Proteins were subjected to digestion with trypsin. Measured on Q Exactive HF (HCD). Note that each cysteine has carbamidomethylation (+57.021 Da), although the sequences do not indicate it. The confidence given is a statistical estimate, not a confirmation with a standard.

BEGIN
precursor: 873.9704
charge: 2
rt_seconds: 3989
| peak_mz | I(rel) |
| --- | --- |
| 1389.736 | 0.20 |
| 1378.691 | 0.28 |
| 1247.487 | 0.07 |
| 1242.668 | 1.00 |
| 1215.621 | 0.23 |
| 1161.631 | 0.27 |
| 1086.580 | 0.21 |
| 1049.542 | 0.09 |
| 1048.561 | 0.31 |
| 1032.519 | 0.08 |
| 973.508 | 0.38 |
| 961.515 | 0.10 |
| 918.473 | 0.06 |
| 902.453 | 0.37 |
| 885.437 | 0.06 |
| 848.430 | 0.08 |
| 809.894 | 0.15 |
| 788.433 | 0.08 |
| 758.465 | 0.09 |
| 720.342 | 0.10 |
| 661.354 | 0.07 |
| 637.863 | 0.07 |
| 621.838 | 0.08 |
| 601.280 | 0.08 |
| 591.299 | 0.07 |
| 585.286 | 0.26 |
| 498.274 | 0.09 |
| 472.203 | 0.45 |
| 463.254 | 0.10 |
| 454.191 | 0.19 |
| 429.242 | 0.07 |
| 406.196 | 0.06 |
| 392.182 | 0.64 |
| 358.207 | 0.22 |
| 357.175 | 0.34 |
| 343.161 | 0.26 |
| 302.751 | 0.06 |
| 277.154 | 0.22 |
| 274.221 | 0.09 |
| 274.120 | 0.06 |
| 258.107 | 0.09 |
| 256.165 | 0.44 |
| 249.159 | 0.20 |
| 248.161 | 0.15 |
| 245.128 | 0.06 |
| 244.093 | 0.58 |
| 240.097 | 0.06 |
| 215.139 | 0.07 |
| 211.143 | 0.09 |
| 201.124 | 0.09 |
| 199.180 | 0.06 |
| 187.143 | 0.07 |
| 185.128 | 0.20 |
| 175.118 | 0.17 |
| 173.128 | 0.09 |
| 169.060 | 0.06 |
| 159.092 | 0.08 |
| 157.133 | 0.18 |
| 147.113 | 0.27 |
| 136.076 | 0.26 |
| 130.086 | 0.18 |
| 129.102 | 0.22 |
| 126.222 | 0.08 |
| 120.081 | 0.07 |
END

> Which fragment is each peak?
y1 175.118; y7 788.433; y8 902.453; y9 973.508; y10 1086.580; y11 1215.621; y12 1378.691; b2 185.128; b3 256.165; b6 661.354; y8-NH3 885.437; a2 157.133; int. LYE 406.196; imm Y 136.076

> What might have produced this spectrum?
1) AIALYELANTQAELAR: very high

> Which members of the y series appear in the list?
y1, y7, y8, y9, y10, y11 and y12.

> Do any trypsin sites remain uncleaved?
Zero.